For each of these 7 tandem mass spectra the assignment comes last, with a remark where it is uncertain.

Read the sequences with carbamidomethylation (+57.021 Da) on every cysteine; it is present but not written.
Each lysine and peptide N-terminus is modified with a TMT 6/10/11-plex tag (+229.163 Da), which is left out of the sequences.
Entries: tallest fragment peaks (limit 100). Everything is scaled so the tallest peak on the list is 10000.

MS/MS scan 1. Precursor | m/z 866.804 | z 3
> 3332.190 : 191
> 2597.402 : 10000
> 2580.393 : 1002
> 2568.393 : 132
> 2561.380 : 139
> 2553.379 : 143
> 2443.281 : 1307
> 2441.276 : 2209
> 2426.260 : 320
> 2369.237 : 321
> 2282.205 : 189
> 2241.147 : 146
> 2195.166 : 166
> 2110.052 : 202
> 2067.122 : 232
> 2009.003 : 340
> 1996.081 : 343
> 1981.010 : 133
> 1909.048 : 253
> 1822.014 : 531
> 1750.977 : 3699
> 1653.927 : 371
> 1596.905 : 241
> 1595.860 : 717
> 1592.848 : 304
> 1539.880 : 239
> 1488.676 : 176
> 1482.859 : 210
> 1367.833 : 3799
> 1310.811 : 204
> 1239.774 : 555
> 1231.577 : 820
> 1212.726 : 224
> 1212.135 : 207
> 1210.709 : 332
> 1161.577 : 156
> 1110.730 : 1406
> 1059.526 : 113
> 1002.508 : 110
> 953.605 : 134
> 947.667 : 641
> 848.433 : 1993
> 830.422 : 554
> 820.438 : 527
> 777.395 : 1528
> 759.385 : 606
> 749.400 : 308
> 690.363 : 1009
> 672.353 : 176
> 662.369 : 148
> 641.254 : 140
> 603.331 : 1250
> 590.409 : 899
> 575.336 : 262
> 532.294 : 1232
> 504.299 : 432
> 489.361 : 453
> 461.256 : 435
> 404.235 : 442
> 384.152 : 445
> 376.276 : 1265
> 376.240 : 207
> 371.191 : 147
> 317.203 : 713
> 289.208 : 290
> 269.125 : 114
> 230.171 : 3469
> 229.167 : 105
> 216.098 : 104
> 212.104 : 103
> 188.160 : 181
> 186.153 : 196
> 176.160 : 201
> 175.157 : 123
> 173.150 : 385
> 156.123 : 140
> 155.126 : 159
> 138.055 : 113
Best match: SSGAASSAPGGGDGAEYKTLK (confidence 99%)
Elemental formula: C103[13C]12H187N26[15N]3O38
Share of listed intensity explained: 63%
Protein match: RNA-binding protein 15 (RBM15, Q96T37)
Protein positions: 153-173
Precursor neutral mass: 2597.390 Da
Peak identities: 376.276 y(1), 489.361 y(2), 590.409 y(3), 947.667 y(4), 1110.730 y(5), 1239.774 y(6), 1310.811 y(7), 1367.833 y(8), 1482.859 y(9), 1539.880 y(10), 1596.905 y(11), 1653.927 y(12), 1750.977 y(13), 1822.014 y(14), 1909.048 y(15), 1996.081 y(16), 2067.122 y(17), 2195.166 y(19), 2282.205 y(20), 317.203 b(1), 404.235 b(2), 461.256 b(3), 532.294 b(4), 603.331 b(5), 690.363 b(6), 777.395 b(7), 848.433 b(8), 1002.508 b(10), 1059.526 b(11), 1231.577 b(13), 1488.676 b(16), 2009.003 b(18), 2110.052 b(19), 672.353 b(6)-H2O, 759.385 b(7)-H2O, 830.422 b(8)-H2O, 289.208 a(1), 376.240 a(2), 504.299 a(4), 575.336 a(5), 662.369 a(6), 749.400 a(7), 820.438 a(8), 1981.010 a(18), 212.104 internal PGG, 216.098 internal SGA, 269.125 internal PGGG, 384.152 internal PGGGD, 230.171 intact tag

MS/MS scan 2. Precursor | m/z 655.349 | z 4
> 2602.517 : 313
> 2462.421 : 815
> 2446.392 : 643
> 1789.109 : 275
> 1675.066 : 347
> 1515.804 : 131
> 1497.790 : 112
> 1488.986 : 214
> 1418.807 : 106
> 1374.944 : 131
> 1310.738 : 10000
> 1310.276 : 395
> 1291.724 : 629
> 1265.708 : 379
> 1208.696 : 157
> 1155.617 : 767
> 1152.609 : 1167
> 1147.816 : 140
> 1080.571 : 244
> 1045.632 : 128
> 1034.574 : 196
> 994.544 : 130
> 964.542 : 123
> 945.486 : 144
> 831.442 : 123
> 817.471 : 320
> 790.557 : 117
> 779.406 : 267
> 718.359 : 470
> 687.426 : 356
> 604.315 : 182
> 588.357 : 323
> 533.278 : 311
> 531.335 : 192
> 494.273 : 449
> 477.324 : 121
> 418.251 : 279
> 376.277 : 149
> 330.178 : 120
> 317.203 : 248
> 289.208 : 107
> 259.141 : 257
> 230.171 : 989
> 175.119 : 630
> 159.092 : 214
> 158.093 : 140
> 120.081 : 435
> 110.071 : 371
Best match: DTKEIYTHFTCATDTK (confidence 90%)
Elemental formula: C107[13C]12H187N24[15N]3O36S
Share of listed intensity explained: 14%
Precursor neutral mass: 2617.367 Da
Peak identities: 376.277 y(1), 477.324 y(2), 1045.632 b(5), 1208.696 b(6), 1291.724 b(7)-H2O, 317.203 a(1), 418.251 a(2), 110.071 immonium H, 120.081 immonium F, 230.171 intact tag

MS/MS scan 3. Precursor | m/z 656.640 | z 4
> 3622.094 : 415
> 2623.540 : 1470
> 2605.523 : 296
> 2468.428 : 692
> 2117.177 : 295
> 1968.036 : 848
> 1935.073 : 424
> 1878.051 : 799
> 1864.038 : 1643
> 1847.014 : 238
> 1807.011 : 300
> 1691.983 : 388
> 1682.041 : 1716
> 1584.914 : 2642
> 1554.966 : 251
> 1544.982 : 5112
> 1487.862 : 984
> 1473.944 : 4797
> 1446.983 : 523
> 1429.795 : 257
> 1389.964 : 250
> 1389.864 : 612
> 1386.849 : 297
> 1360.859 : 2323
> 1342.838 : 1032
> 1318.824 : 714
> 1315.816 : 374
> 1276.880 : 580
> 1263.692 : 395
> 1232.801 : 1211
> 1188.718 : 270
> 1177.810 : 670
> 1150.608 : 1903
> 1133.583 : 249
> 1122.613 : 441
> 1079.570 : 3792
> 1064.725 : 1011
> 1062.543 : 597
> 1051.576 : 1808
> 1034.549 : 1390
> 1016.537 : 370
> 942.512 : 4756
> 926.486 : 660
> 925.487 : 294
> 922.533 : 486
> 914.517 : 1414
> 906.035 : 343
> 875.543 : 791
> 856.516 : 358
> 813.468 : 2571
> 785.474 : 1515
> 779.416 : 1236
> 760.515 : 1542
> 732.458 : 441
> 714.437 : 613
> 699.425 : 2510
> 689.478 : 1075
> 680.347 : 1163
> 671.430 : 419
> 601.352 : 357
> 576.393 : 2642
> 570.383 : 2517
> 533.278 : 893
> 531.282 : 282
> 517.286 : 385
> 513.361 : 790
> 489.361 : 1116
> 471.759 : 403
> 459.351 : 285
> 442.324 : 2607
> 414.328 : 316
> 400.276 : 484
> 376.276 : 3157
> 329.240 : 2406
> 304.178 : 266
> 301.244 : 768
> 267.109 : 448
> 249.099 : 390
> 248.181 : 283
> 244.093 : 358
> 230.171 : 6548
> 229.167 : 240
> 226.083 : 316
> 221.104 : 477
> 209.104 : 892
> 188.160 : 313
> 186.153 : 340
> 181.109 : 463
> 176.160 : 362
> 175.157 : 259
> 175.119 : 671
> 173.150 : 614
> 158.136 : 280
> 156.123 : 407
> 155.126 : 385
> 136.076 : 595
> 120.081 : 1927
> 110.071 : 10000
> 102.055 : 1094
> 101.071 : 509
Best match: VIQENEHALQKDALSIK (confidence 99%)
Elemental formula: C108[13C]12H202N27[15N]3O34
Share of listed intensity explained: 74%
Protein match: Structural maintenance of chromosomes protein 4 (SMC4, Q9NTJ3)
Protein positions: 999-1015
Precursor neutral mass: 2622.531 Da
Peak identities: 376.276 y(1), 489.361 y(2), 576.393 y(3), 689.478 y(4), 760.515 y(5), 875.543 y(6), 1232.801 y(7), 1360.859 y(8), 1473.944 y(9), 1544.982 y(10), 1682.041 y(11), 329.240 b(1), 442.324 b(2), 570.383 b(3), 699.425 b(4), 813.468 b(5), 942.512 b(6), 1079.570 b(7), 1150.608 b(8), 1263.692 b(9), 1864.038 b(12), 1935.073 b(13), 1342.838 y(8)-H2O, 925.487 b(6)-NH3, 1062.543 b(7)-NH3, 531.282 b(7)-H2O(2+), 1133.583 b(8)-NH3, 1847.014 b(12)-NH3, 2117.177 b(15)-H2O, 301.244 a(1), 414.328 a(2), 671.430 a(4), 785.474 a(5), 914.517 a(6), 1051.576 a(7), 1122.613 a(8), 2623.540 precursor, 181.109 internal HA-CO, 209.104 internal HA, 226.083 internal EN-H2O, 244.093 internal EN, 249.099 internal EH-H2O, 267.109 internal EH, 601.352 internal QKD, 714.437 internal LQKD, 101.071 immonium Q, 102.055 immonium E, 110.071 immonium H, 230.171 intact tag

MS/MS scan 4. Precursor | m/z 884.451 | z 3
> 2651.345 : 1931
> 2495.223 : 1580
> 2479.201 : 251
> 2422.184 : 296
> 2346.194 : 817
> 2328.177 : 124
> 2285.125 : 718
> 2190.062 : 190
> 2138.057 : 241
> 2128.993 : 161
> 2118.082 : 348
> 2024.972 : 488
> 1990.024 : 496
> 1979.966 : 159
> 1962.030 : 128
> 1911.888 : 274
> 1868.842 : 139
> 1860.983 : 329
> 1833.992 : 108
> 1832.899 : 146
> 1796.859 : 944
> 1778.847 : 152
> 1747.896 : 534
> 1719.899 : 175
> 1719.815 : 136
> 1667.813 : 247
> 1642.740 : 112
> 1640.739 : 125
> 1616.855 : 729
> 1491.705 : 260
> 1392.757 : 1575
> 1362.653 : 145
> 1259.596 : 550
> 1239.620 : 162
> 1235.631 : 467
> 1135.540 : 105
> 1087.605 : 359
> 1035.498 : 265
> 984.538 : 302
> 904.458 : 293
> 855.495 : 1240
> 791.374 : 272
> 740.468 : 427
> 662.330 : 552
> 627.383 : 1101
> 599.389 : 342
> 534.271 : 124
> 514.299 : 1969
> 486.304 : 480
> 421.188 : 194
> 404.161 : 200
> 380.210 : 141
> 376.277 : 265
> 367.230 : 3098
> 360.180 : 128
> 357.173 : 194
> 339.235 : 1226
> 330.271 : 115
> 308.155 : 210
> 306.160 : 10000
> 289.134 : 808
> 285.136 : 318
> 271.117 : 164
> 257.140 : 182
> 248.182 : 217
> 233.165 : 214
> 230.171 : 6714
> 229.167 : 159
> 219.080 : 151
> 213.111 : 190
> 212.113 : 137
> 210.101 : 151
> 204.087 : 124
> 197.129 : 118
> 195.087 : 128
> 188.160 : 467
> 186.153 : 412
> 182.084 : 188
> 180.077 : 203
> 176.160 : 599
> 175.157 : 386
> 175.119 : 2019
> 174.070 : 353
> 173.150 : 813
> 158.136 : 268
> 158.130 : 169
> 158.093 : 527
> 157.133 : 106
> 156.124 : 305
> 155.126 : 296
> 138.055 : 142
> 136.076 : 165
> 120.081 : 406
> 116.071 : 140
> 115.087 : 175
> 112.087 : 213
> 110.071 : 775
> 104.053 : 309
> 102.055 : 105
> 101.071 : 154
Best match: HFILDECDKMLEQLDMR (confidence 99%)
Elemental formula: C109[13C]8H189N27[15N]2O34S3
Share of listed intensity explained: 77%
Protein match: Spliceosome RNA helicase DDX39B (DDX39B, Q13838)
Protein positions: 192-208
Precursor neutral mass: 2650.331 Da
Peak identities: 175.119 y(1), 306.160 y(2), 421.188 y(3), 534.271 y(4), 662.330 y(5), 791.374 y(6), 904.458 y(7), 1035.498 y(8), 1392.757 y(9), 1667.813 y(11), 1796.859 y(12), 1911.888 y(13), 2024.972 y(14), 2138.057 y(15), 2285.125 y(16), 367.230 b(1), 514.299 b(2), 627.383 b(3), 740.468 b(4), 855.495 b(5), 984.538 b(6), 1259.596 b(8), 1616.855 b(9), 1747.896 b(10), 1860.983 b(11), 1990.024 b(12), 2118.082 b(13), 2346.194 b(15), 158.093 y(1)-NH3, 289.134 y(2)-NH3, 404.161 y(3)-NH3, 1778.847 y(12)-H2O, 2328.177 b(15)-H2O, 339.235 a(1), 486.304 a(2), 599.389 a(3), 1719.899 a(10), 1962.030 a(12), 2651.345 precursor, 101.071 immonium Q, 102.055 immonium E, 104.053 immonium M, 110.071 immonium H, 112.087 immonium R-NH3, 120.081 immonium F, 230.171 intact tag

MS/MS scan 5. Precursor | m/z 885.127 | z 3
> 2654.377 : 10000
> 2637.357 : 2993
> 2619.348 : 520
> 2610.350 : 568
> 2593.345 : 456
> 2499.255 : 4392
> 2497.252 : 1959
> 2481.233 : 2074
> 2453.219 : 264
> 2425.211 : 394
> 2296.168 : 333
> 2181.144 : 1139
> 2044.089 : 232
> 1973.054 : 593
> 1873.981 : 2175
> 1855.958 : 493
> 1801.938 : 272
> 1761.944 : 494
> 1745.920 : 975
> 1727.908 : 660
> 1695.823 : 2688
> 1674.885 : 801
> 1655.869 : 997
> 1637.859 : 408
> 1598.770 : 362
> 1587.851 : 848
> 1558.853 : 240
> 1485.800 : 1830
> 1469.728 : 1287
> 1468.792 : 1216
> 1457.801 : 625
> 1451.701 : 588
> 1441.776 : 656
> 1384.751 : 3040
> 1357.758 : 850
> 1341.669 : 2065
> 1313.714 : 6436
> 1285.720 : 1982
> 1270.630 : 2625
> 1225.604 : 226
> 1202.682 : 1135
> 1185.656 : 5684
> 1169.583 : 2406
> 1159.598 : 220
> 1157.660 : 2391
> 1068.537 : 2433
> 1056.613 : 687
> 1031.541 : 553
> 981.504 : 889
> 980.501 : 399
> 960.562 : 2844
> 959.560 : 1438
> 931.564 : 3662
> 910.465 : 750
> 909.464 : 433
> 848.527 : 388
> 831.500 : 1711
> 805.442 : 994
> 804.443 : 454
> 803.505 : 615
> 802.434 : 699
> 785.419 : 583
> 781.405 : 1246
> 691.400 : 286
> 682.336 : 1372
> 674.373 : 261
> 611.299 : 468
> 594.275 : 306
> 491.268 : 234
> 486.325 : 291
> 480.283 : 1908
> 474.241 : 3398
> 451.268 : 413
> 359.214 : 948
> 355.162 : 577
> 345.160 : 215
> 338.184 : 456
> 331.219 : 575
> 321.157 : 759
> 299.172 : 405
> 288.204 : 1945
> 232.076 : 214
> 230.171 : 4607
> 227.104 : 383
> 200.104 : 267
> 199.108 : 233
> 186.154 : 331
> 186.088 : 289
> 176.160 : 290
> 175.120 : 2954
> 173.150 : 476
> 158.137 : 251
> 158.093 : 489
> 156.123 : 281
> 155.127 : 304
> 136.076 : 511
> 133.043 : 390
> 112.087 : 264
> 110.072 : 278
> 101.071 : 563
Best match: EDKQPEQATTSAQVACLYR (confidence 99%)
Elemental formula: C107[13C]8H187N29[15N]2O38S
Share of listed intensity explained: 46%
Protein match: DNA ligase 1 (LIG1, P18858)
Protein positions: 880-898
Precursor neutral mass: 2652.359 Da
Peak identities: 175.120 y(1), 338.184 y(2), 451.268 y(3), 611.299 y(4), 682.336 y(5), 781.405 y(6), 909.464 y(7), 980.501 y(8), 359.214 b(1), 474.241 b(2), 831.500 b(3), 959.560 b(4), 480.283 b(4)(2+), 1056.613 b(5), 1185.656 b(6), 1313.714 b(7), 1384.751 b(8), 1485.800 b(9), 158.093 y(1)-NH3, 321.157 y(2)-NH3, 594.275 y(4)-NH3, 1451.701 y(13)-NH3, 785.419 b(10)-NH3(2+), 1655.869 b(11)-H2O, 1855.958 b(13)-NH3, 331.219 a(1), 803.505 a(3), 931.564 a(4), 1157.660 a(6), 1285.720 a(7), 1457.801 a(9), 299.172 internal AQV, 345.160 internal ACL, 355.162 internal QPE, 101.071 immonium Q, 112.087 immonium R-NH3, 133.043 immonium C(cam), 136.076 immonium Y, 230.171 intact tag

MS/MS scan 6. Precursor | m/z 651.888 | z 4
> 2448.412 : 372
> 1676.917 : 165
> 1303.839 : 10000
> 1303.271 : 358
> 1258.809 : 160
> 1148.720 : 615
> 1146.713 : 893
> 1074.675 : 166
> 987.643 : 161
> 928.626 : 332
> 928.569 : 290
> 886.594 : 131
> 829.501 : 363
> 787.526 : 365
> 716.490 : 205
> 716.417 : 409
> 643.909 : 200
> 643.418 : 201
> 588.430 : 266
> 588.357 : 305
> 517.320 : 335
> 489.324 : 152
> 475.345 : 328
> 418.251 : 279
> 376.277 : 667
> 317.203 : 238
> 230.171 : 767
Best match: KLLDGPSTEKDLDEK (confidence 60%)
Precursor neutral mass: 2603.523 Da
Peak identities: 376.277 y(1), 1676.917 y(11), 928.626 b(4), 716.417 y(4)-NH3, 230.171 intact tag

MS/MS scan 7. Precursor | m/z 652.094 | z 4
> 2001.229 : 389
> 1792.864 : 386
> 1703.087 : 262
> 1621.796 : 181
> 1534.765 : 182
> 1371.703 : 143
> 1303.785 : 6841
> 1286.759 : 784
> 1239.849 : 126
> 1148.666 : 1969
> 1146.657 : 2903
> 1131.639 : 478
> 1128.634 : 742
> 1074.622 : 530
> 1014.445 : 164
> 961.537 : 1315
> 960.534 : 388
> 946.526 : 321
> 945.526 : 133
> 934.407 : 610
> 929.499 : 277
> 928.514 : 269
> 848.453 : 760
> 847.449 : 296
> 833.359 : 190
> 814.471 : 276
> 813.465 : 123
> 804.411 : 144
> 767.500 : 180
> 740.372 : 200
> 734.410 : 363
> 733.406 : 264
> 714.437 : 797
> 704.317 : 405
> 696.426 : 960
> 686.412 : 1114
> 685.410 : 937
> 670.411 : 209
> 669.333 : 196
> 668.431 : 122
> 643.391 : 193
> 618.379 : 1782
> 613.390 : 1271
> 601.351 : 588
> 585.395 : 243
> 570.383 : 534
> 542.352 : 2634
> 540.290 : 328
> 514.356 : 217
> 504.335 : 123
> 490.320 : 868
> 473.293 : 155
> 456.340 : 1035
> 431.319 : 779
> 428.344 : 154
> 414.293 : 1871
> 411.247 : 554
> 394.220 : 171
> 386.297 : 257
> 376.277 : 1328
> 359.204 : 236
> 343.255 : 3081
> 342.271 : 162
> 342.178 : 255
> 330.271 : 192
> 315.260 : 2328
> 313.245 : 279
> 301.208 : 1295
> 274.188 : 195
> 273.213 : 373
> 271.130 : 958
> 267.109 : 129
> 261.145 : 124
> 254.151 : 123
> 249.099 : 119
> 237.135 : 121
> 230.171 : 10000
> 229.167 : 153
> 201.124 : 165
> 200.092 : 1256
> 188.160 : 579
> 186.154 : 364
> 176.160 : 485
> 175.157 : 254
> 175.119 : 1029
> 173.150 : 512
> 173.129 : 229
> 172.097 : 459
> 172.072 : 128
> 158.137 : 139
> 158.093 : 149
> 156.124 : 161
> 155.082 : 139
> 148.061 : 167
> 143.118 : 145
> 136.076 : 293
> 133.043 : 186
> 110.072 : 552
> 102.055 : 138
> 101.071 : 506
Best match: ALQATVGNSYKCNAEEHVR (confidence 99%)
Elemental formula: C105[13C]8H183N31[15N]2O35S
Share of listed intensity explained: 36%
Protein match: Lysosome-associated membrane glycoprotein 1 (LAMP1, P11279)
Protein positions: 327-345
Precursor neutral mass: 2604.347 Da
Peak identities: 175.119 y(1), 274.188 y(2), 411.247 y(3), 540.290 y(4), 669.333 y(5), 740.372 y(6), 1014.445 y(8), 1371.703 y(9), 1534.765 y(10), 1621.796 y(11), 1792.864 y(13), 301.208 b(1), 414.293 b(2), 542.352 b(3), 613.390 b(4), 714.437 b(5), 158.093 y(1)-NH3, 394.220 y(3)-NH3, 696.426 b(5)-H2O, 273.213 a(1), 386.297 a(2), 514.356 a(3), 585.395 a(4), 101.071 immonium Q, 102.055 immonium E, 110.072 immonium H, 133.043 immonium C(cam), 136.076 immonium Y, 230.171 intact tag

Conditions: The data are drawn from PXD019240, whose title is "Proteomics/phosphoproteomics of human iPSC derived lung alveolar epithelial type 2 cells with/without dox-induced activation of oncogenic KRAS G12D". The sample derives from Homo sapiens. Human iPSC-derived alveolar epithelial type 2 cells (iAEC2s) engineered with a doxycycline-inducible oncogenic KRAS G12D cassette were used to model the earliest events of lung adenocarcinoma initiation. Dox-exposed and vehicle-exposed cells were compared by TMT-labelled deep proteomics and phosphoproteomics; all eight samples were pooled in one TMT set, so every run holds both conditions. Proteins were proteolysed with trypsin. MS/MS acquired on Q Exactive HF-X. The software merged each recognised isotope cluster into one peak at charge 1.